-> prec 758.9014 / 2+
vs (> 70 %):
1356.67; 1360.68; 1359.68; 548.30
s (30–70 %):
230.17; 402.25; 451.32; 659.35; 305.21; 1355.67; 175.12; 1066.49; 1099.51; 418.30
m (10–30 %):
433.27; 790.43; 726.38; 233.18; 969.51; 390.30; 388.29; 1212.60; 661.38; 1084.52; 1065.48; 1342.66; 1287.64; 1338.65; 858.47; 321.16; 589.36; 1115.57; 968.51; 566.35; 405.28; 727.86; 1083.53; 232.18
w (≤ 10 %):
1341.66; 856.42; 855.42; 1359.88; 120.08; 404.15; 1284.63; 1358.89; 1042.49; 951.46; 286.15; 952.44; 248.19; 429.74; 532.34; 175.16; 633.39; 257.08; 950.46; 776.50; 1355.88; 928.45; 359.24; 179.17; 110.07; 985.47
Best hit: (+304.21)-IGGGPGDAADVQR - 0.85
Chemical formula: C57[13C]7H106N18[15N]2O22; Calculated monoisotopic mass: 1515.7966 Da; Intensity explained: 26%; Bonds covered: 7 of 12; Taxon: Homo sapiens
Labelled peaks:
y1	175.12
y2-17	286.15
intact tag	305.21
a1	390.30
y3	402.25
b1	418.30
b3	532.34
b4	589.36
y6	659.35
b7	858.47
y9	928.45
y10	985.47
y11	1042.49
y12	1099.51
b10	1115.57

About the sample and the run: Conditions of this sample: organism: Homo sapiens; influenza A virus; strain: A549; material: cells; fraction: F13. Proteolytic enzyme: trypsin. The fragments were produced by HCD.